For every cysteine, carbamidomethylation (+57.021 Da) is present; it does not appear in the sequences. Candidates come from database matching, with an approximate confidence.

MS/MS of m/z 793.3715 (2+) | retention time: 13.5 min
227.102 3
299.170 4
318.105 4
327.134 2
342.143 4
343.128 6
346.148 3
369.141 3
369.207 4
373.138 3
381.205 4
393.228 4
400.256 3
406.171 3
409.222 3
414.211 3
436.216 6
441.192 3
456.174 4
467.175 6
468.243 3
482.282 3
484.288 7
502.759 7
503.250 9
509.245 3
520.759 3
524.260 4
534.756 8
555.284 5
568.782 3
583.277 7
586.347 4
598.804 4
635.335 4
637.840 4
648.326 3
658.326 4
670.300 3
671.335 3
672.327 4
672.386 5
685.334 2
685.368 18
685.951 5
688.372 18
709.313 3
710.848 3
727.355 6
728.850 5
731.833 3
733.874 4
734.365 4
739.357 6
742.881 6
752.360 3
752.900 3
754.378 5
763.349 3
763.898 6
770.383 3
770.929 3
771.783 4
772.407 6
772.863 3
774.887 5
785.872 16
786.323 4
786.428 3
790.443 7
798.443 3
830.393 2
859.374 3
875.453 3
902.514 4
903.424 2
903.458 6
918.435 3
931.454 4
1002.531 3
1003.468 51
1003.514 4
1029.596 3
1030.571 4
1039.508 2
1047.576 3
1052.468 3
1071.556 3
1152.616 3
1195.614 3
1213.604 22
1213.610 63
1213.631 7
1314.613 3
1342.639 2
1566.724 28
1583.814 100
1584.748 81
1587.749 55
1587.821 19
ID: EGGEPITDDSTSLHK
Confidence: 90%
Close rivals: -
Molecular formula: C65H104N18O28
Share of listed intensity explained: 12%
Backbone bonds with an ion: 5 of 14
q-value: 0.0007
Protein's organism: Mus musculus
Neutral mass: 1584.728 Da
Identified fragments: 484.288 = y4, 1003.468 = y9, 1213.604 = y11, 1342.639 = y12, 728.850 = y14++, 373.138 = b4, 583.277 = b6

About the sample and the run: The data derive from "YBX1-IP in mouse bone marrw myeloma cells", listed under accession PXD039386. Species of origin: Mus musculus. Cell lysis, YBX1 immunoprecipitation, SDS-PAGE, in-gel reduction (DTT), alkylation (iodoacetamide) and trypsin digestion, peptide extraction with acetonitrile/formic acid; LC-MS/MS on Q Exactive HF. The sample: material: bone marrow myeloma cells; treatment: immunoprecipitation with anti-YBX1 antibody; extract: YBX1 immunoprecipitate, in-gel trypsin digest. Digest: trypsin. Spectra from Q Exactive HF, fragmentation method CID.